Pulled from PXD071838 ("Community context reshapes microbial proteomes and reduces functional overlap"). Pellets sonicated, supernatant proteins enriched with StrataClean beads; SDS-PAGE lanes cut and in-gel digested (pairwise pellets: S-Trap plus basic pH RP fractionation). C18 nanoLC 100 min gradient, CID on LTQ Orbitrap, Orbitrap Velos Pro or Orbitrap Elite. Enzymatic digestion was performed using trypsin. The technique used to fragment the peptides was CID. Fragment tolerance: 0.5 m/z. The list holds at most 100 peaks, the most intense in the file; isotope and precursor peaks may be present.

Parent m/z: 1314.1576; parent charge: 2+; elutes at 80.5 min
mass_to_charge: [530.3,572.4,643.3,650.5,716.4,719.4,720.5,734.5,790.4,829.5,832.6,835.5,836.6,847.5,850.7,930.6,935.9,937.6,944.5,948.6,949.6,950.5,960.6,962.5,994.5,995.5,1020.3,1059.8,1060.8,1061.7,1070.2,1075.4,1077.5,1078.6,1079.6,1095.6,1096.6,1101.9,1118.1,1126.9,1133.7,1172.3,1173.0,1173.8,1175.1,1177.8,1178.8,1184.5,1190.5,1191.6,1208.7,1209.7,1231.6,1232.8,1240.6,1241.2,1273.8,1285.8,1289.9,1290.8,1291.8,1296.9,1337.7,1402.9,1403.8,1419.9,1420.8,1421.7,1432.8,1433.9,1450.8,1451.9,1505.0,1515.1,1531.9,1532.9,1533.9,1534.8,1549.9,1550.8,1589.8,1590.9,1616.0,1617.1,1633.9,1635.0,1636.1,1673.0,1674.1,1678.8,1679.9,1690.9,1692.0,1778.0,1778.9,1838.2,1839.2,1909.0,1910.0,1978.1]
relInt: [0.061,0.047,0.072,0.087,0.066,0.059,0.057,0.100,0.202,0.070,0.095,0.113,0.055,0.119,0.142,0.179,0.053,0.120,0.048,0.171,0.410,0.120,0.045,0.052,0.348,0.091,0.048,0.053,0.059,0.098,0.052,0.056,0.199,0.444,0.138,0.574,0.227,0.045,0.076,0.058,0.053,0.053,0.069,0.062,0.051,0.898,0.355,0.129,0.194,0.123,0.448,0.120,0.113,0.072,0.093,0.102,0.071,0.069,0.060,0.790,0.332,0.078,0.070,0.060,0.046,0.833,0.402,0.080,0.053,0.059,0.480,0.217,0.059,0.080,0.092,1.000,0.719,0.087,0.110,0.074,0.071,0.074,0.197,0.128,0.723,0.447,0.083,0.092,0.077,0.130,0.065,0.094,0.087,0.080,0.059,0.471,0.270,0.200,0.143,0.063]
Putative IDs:
- VLHANDSIVEVLELTGFADDLDLE | 99%
PTMs: none | Calculated monoisotopic mass: 2626.3014 Da | Error: -0.3 ppm | Species: Butyrivibrio fibrisolvens | Measured neutral mass: 2626.301 Da | Order not shown by the fragments: V1-D6, S7-I8, D19-E24
Explained peaks: 790.4 [y7], 937.6 [y8 +F], 994.5 [y9 +G], 1095.6 [y10 +T], 1208.7 [y11 +L], 1337.7 [y12 +E], 1450.8 [y13 +L], 1549.9 [y14 +V], 1678.8 [y15 +E], 1778.0 [y16 +V], 1978.1 [y18 +SI], 650.5 [b6], 850.7 [b8 +SI], 949.6 [b9 +V], 1078.6 [b10 +E], 1177.8 [b11 +V], 1290.8 [b12 +L], 1419.9 [b13 +E], 1532.9 [b14 +L], 1633.9 [b15 +T], 1690.9 [b16 +G], 1838.2 [b17 +F], 1909.0 [b18 +A], 1077.5 [y10-H2O], 1432.8 [y13-H2O], 1531.9 [y14-H2O], 832.6 [b8-H2O], 1061.7 [b10-NH3], 1273.8 [b12-NH3], 1402.9 [b13-NH3], 1616.0 [b15-H2O], 1673.0 [b16-H2O], 1505.0 [a14], 950.5 [b9 iso1], 995.5 [y9 iso1], 1079.6 [b10 iso1], 1096.6 [y10 iso1], 1178.8 [b11 iso1], 1209.7 [y11 iso1], 1291.8 [b12 iso1], 1403.8 [b13-NH3 iso1], 1420.8 [b13 iso1], 1433.9 [y13-H2O iso1], 1451.9 [y13 iso1], 1533.9 [b14 iso1], 1550.8 [y14 iso1], 1617.1 [b15-H2O iso1], 1635.0 [b15 iso1], 1674.1 [b16-H2O iso1], 1679.9 [y15 iso1], 1692.0 [b16 iso1], 1778.9 [y16 iso1], 1839.2 [b17 iso1], 1910.0 [b18 iso1]